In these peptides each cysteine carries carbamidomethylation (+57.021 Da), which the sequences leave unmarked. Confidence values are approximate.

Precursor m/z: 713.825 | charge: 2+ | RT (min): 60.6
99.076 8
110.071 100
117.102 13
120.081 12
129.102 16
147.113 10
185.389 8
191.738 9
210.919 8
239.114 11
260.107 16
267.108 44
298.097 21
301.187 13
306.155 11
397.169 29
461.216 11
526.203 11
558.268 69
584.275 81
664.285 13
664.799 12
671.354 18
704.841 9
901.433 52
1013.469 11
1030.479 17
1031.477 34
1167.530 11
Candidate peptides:
1. VCHETELPCGPK, 0.99
Chemical formula: C59H95N17O20S2
Calculated mass: 1425.6381 Da
Backbone bonds with an ion: 9 of 11
Source protein: 2-phosphoxylose phosphatase 1 (TRIADDRAFT_55604, B3RVC5)
Position in protein: 335-346
What each peak is:
99.076 8 unassigned
110.071 100 H immonium
117.102 13 unassigned
120.081 12 unassigned
129.102 16 y1-H2O
147.113 10 y1
185.389 8 unassigned
191.738 9 unassigned
210.919 8 unassigned
239.114 11 internal-HE-CO
260.107 16 b2
267.108 44 internal-HE
298.097 21 internal-CH
301.187 13 y3
306.155 11 unassigned
397.169 29 b3
461.216 11 y4
526.203 11 b4
558.268 69 y5
584.275 81 y10^2
664.285 13 y11^2
664.799 12 unassigned
671.354 18 y6
704.841 9 unassigned
901.433 52 y8
1013.469 11 y9-NH3
1030.479 17 y9
1031.477 34 unassigned
1167.530 11 y10

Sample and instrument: Organism(s): Trichoplax sp. H2. Recorded for this sample: material: whole animals. Protein digestion was performed with trypsin. MS/MS on Q Exactive, fragmentation by HCD.